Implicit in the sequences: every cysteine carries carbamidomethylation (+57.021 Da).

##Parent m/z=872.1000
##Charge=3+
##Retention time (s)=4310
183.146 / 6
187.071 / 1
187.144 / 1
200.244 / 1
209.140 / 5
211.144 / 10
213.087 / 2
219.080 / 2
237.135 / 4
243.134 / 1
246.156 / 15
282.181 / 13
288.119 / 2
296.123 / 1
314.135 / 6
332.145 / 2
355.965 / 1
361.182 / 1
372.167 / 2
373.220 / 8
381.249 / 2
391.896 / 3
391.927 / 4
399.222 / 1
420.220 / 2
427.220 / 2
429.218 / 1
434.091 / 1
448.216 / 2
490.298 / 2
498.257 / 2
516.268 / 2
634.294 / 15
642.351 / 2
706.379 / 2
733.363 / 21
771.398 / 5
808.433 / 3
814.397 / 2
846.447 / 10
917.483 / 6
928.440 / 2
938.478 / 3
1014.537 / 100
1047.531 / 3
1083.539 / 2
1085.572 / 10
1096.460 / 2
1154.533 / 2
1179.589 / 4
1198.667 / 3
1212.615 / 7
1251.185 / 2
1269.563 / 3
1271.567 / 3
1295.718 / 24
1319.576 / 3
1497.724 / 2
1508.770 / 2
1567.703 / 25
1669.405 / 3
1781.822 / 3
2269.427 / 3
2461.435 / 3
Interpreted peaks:
internal GE	187.071
internal PL	211.144
b2-H2O	213.087
y2	246.156
internal PLA	282.181
internal ETG	288.119
b3-H2O	314.135
b3	332.145
y3	361.182
internal AWN	372.167
internal PAIV	381.249
b4-H2O	427.220
y4	448.216
b5-H2O	498.257
b5	516.268
y5	634.294
y6	733.363
y7	846.447
y8	917.483
y9	1014.537
y10	1085.572
y11	1198.667
y12	1295.718
b12	1319.576
Putative IDs:
1) ETTIAWNSETGEPLAPAIVWSDAR (99%)
Share of listed intensity explained: 66% | Bonds covered: 13 of 23 | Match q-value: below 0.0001 | Order not fixed by the main ion series: E1-T3, I4-A5, W6-E12, A23-R24

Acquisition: The sample under study is from Schistosoma mansoni. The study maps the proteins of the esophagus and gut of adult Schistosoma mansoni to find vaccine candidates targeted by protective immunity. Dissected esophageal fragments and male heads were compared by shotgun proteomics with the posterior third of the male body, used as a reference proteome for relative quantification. Sample details: material: esophageal fragment; time: adult, 45 days after mouse infection. Protein digestion was performed with trypsin.